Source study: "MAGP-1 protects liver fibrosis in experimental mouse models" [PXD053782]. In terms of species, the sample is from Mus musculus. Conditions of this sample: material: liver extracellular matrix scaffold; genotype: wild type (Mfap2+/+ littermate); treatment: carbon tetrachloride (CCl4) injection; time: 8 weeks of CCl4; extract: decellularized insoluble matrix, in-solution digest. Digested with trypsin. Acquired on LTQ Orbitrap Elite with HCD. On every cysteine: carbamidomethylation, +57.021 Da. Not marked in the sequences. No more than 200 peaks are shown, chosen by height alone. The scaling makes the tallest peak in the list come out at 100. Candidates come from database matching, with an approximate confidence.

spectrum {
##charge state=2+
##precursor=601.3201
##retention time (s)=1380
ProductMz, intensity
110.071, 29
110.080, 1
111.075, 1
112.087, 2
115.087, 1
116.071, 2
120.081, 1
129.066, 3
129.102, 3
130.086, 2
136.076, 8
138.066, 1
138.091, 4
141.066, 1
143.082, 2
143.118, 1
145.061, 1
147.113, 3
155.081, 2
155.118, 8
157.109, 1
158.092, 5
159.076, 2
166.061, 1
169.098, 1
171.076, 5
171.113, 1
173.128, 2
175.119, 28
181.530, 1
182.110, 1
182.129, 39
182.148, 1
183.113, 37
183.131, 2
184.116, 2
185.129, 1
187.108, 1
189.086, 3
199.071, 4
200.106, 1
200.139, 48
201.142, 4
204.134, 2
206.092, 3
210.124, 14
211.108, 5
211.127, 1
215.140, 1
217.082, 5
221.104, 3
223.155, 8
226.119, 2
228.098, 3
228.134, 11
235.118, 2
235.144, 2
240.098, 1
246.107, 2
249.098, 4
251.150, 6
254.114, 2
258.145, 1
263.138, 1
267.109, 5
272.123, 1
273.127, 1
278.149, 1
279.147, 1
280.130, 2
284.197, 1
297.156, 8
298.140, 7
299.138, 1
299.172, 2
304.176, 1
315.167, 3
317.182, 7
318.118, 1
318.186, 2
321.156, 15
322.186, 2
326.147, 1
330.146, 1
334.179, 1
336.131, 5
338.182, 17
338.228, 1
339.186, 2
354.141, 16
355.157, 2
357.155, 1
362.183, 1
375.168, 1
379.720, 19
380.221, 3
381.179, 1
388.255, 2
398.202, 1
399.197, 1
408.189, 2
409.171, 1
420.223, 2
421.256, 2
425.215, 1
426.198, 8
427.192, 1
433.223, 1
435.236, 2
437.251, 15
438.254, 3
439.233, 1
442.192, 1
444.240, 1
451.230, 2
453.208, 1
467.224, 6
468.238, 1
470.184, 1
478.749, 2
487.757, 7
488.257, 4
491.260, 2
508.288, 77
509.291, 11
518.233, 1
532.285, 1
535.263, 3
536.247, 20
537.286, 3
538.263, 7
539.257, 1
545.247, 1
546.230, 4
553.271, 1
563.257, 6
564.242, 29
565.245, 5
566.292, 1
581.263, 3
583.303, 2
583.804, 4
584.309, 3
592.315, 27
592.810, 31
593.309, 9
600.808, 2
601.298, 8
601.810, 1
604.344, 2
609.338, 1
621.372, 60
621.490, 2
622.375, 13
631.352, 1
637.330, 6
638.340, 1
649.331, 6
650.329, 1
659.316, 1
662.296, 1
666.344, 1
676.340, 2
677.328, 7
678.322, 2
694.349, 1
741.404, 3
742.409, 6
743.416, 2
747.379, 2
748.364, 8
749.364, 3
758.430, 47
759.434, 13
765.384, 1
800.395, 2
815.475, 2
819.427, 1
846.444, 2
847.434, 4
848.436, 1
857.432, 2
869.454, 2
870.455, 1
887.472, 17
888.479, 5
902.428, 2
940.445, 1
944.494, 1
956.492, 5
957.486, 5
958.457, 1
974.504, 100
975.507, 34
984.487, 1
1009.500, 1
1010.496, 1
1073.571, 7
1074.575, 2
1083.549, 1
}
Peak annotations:
immonium H	110.071
immonium H iso1	111.075
immonium R-NH3	112.087
immonium Y	136.076
internal AV-CO	143.118
y1-H2O	157.109
y1-NH3	158.092
internal VS-H2O	169.098
internal AV	171.113
y1	175.119
internal IA	185.129
internal VS	187.108
internal SE-CO	189.086
internal SE-H2O	199.071
a2	200.139
a2 iso1	201.142
b2-H2O	210.124
b2-NH3	211.108
b2-H2O iso1	211.127
internal SE	217.082
internal HI-CO	223.155
b2	228.134
internal VY-CO	235.144
internal EH-H2O	249.098
internal HI	251.150
internal VY	263.138
internal EH	267.109
internal IAV	284.197
b3-H2O	297.156
b3-NH3	298.140
b3	315.167
y2-NH3	321.156
internal HIA	322.186
internal AVY	334.179
internal SEH-H2O	336.131
y2	338.182
y2 iso1	339.186
internal SEH	354.141
y6(2+)	379.720
y6(2+) iso1	380.221
y3-NH3	420.223
internal HIAV	421.256
b4-H2O	426.198
y7-H2O(2+)	435.236
y3	437.251
y3 iso1	438.254
y7(2+)	444.240
internal EHIA	451.230
internal VSEH	453.208
internal SEHI	467.224
y8-H2O(2+)	478.749
y8(2+)	487.757
y8(2+) iso1	488.257
y4-NH3	491.260
y4	508.288
y4 iso1	509.291
y9(2+)	537.286
a5	553.271
b5-H2O	563.257
b5-NH3	564.242
b5-NH3 iso1	565.245
b5	581.263
precursor-H2O(2+)	592.315
precursor-NH3(2+)	592.810
precursor-NH3(2+) iso1	593.309
y5-NH3	604.344
y5	621.372
y5 iso1	622.375
b6-H2O	676.340
b6-NH3	677.328
b6	694.349
y6-NH3	741.404
b7-H2O	747.379
b7-NH3	748.364
b7-NH3 iso1	749.364
y6	758.430
y6 iso1	759.434
b7	765.384
b8-H2O	846.444
b8-NH3	847.434
b8-NH3 iso1	848.436
y7	887.472
y7 iso1	888.479
y8-H2O	956.492
y8	974.504
y8 iso1	975.507
y9	1073.571
y9 iso1	1074.575
Interpretation: QVSEHIAVYR, very strong, 99%
PTMs: none; Chemical formula: C53H84N16O16; Calculated mass: 1200.6251 Da; Precursor error: +0.4 ppm; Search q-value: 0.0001; Protein match: Selenoprotein P (Selenop, P70274); Neutral mass: 1200.626 Da; Stretches of unproven order: none